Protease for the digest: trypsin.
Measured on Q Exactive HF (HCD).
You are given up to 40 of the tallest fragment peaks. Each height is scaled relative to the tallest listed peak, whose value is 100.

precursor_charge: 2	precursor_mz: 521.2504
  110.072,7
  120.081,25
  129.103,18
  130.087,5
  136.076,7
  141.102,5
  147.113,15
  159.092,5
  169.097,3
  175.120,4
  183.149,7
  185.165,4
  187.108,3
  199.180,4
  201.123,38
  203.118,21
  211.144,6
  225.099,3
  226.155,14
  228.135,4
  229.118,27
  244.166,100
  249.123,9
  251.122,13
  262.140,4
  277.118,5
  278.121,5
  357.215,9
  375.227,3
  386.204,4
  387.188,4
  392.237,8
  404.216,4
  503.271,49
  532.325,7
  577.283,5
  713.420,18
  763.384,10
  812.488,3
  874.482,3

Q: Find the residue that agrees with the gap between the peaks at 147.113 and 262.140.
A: Observed difference: 115.027. Matching residue: aspartate (D). Residue mass: 115.027.

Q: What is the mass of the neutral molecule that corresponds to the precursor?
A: Neutral mass: 1040.486 Da; formula: (m/z − 1.00728) × 2.

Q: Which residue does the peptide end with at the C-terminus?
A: Lysine, K.

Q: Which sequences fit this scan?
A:
1. FMSVSDLDK - 99%

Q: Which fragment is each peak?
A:
  147.113 y1
  262.140 y2
  375.227 y3
  577.283 y5
  763.384 y7
  129.103 y1-H2O
  130.087 y1-NH3
  357.215 y3-H2O
  251.122 a2
  120.081 immonium F

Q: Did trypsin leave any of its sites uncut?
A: Count: 0.